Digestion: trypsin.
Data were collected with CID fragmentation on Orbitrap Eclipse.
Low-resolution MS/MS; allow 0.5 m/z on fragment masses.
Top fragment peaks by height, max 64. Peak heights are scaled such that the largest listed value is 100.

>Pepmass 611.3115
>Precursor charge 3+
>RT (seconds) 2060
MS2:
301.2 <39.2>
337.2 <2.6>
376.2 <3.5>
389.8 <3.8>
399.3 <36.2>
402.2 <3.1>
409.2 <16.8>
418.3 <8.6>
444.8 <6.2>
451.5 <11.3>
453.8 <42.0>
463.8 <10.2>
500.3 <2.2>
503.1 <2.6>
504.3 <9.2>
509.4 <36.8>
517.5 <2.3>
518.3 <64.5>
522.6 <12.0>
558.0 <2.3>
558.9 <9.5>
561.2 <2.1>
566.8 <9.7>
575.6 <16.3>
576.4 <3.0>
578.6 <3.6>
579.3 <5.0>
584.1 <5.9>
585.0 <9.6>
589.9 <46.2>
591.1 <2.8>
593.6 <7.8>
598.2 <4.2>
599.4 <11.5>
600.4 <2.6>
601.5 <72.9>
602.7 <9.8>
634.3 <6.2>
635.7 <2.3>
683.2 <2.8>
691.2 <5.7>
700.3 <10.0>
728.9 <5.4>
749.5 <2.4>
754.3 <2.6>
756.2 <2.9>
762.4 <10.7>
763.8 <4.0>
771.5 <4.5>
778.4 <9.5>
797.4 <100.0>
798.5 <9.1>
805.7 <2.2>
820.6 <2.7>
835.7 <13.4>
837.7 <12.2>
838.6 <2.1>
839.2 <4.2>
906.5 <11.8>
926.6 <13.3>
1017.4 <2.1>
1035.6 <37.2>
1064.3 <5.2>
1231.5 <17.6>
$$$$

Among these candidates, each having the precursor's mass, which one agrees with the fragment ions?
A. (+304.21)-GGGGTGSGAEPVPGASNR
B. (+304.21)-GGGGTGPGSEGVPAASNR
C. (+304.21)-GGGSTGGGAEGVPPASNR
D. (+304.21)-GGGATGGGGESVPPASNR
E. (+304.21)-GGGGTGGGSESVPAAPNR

A. b and y ion matches: 17 for A, 7 for B, 11 for C, 2 for D and 4 for E.

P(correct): 99%
Peak assignments:
301.2  y6^2+
376.2  y3
399.3  y8^2+
418.3  b8^2+
444.8  b9-18^2+
453.8  b9^2+
463.8  y9^2+
504.3  y5
509.4  b10-18^2+
518.3  b10^2+
558.0  b11-18^2+
566.8  b11^2+
601.5  y6
634.3  b5
700.3  y7
728.9  b15^2+
778.4  b7
797.4  y8
798.5  y8 iso1
820.6  b17-18^2+
906.5  b9
926.6  y9
1035.6  b10
1231.5  b12